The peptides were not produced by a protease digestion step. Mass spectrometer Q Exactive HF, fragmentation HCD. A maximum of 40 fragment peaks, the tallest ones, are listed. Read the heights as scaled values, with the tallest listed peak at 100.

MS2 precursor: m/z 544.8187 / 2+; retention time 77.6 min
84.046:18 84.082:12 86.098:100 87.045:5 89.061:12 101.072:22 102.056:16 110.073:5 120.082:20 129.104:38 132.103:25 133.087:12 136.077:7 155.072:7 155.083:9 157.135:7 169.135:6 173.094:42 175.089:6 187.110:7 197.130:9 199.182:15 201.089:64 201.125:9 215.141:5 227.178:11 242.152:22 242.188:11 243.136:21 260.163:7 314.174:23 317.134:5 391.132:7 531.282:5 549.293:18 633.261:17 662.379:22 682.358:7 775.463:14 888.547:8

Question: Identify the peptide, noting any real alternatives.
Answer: AELLLKSSDL - 99%

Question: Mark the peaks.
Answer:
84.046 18 Imm-E-H2O
84.082 12 Imm-K-NH3
86.098 100 Imm-L/I
87.045 5 ?
89.061 12 ?
101.072 22 ?
102.056 16 Imm-E
110.073 5 ?
120.082 20 ?
129.104 38 ?
132.103 25 y1
133.087 12 ?
136.077 7 ?
155.072 7 ?
155.083 9 ?
157.135 7 ?
169.135 6 ?
173.094 42 a2
175.089 6 ?
187.110 7 ?
197.130 9 ?
199.182 15 int LL-CO
201.089 64 b2
201.125 9 ?
215.141 5 int EL-CO
227.178 11 int LL
242.152 22 ?
242.188 11 int LK
243.136 21 int EL
260.163 7 ?
314.174 23 b3
317.134 5 ?
391.132 7 ?
531.282 5 y5-H2O
549.293 18 y5
633.261 17 ?
662.379 22 y6
682.358 7 ?
775.463 14 y7
888.547 8 y8

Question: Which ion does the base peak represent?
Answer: You are looking at Imm-L/I at m/z 86.098, which corresponds to the immonium ion of leucine or isoleucine.

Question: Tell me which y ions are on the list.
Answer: y1, y5, y6, y7 and y8.

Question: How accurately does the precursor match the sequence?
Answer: The calculated m/z is 544.8135, so the error is +9.5 ppm.

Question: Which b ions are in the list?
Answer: b2 and b3.